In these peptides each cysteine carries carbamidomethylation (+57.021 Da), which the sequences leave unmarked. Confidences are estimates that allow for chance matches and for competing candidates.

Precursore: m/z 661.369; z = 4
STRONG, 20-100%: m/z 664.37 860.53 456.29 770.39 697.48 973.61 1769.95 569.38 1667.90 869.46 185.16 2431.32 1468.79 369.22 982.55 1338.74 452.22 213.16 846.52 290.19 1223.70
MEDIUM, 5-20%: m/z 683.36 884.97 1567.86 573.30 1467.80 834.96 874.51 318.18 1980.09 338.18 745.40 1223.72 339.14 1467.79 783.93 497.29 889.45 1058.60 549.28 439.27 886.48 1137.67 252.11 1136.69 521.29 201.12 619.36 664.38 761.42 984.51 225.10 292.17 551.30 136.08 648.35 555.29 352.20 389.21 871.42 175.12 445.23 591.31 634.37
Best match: LVLSHNPLTTVEDSYLYKLPALR
Probability correct: 99%
Mods: none
Monoisotopic mass: 2641.4479 Da
Explained intensity: 57%
Cleavages seen: 16 of 22
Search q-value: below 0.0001
Identified fragments: b6 = 664.37; y7 = 860.53; y4 = 456.29; y6 = 697.48; y8 = 973.61; y5 = 569.38; y14 = 1667.90; a2 = 185.16; y11 = 1338.74; internal LSHN = 452.22; b2 = 213.16; a8 = 846.52; y15^2 = 884.97; b8 = 874.51; internal LSH = 338.18; y10 = 1223.72; internal SHN = 339.14; y12 = 1467.79; y13^2 = 783.93; b10-18 = 1058.60; y4-17 = 439.27; internal HN = 252.11; y9 = 1136.69; internal LS = 201.12; b7 = 761.42; internal SH = 225.10; internal YK = 292.17; imm Y = 136.08; y1 = 175.12

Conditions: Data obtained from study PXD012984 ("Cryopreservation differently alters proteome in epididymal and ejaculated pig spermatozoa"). Source species: Sus scrofa domesticus. Enzyme used for proteolysis: trypsin. Acquisition instrument: TripleTOF 5600.